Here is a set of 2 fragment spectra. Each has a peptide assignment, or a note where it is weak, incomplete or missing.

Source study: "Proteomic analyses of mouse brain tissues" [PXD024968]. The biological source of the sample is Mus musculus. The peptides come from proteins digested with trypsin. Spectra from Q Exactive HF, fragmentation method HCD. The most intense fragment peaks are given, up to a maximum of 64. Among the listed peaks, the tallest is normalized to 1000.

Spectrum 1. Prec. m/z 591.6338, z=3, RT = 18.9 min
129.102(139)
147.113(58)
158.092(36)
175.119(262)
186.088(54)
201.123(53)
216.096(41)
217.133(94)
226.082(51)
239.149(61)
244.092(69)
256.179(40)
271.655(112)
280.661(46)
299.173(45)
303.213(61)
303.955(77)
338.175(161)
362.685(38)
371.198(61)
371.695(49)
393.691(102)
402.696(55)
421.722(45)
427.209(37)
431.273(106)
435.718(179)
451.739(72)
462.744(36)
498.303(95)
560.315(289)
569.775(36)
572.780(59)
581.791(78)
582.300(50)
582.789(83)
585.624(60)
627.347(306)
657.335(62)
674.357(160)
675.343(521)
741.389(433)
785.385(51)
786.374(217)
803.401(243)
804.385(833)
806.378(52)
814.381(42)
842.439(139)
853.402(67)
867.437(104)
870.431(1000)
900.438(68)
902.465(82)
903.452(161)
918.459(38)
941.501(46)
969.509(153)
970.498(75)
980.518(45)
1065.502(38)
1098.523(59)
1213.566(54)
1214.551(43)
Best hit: VRELENEVEN(+0.98)EQKR - moderate; alternatively VRELENEVENEQKR isolated at M+1 - very low
A deamidated peptide is hard to tell from a heavier isotope of the unmodified one.
Labelled peaks for the leading candidate: [(175.119, "y1"), (303.213, "y2"), (431.273, "y3"), (560.315, "y4"), (280.661, "y4^2"), (675.343, "y5"), (338.175, "y5^2"), (804.385, "y6"), (402.696, "y6^2"), (903.452, "y7"), (256.179, "b2"), (498.303, "b4"), (627.347, "b5"), (741.389, "b6"), (371.198, "b6^2"), (870.431, "b7"), (435.718, "b7^2"), (1213.566, "b10"), (158.092, "y1-17"), (271.655, "y4-18^2"), (657.335, "y5-18"), (786.374, "y6-18"), (393.691, "y6-18^2"), (239.149, "b2-17"), (362.685, "b6-17^2"), (853.402, "b7-17"), (427.209, "b7-17^2"), (842.439, "a7"), (585.624, "precursor-18^3"), (216.096, "internal EN-28"), (226.082, "internal EN-18"), (244.092, "internal EN")]

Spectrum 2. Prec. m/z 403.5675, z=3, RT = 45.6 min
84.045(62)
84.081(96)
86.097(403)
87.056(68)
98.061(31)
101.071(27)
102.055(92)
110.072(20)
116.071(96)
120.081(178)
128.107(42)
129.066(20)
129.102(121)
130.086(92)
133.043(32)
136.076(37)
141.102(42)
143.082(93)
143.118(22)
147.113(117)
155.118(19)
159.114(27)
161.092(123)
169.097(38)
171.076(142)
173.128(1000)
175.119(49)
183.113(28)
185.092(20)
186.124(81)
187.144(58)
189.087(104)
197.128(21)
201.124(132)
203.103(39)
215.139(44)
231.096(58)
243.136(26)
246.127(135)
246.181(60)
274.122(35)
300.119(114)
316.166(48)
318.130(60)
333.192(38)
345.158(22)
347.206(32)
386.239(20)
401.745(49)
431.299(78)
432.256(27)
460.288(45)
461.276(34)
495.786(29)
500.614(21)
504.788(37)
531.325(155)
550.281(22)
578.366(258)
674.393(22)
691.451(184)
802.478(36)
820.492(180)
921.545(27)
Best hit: SLSTELFK(+57.02)VK - high
Calculated mass: 1207.6812 Da
Labelled peaks: [(147.113, "y1"), (246.181, "y2"), (431.299, "y3"), (578.366, "y4"), (691.451, "y5"), (820.492, "y6"), (921.545, "y7"), (461.276, "y7^2"), (504.788, "y8^2"), (201.124, "b2"), (129.102, "y1-18"), (130.086, "y1-17"), (802.478, "y6-18"), (401.745, "y6-18^2"), (495.786, "y8-18^2"), (183.113, "b2-18"), (173.128, "a2"), (161.092, "internal ST-28"), (171.076, "internal ST-18"), (189.087, "internal ST"), (203.103, "internal TE-28"), (215.139, "internal EL-28"), (231.096, "internal TE"), (243.136, "internal EL"), (300.119, "internal STE-18"), (318.130, "internal STE"), (333.192, "internal FK(+57.02)"), (84.045, "imm(E-18)"), (84.081, "imm(K-17)"), (86.097, "imm(L/I)"), (102.055, "imm(E)"), (120.081, "imm(F)")]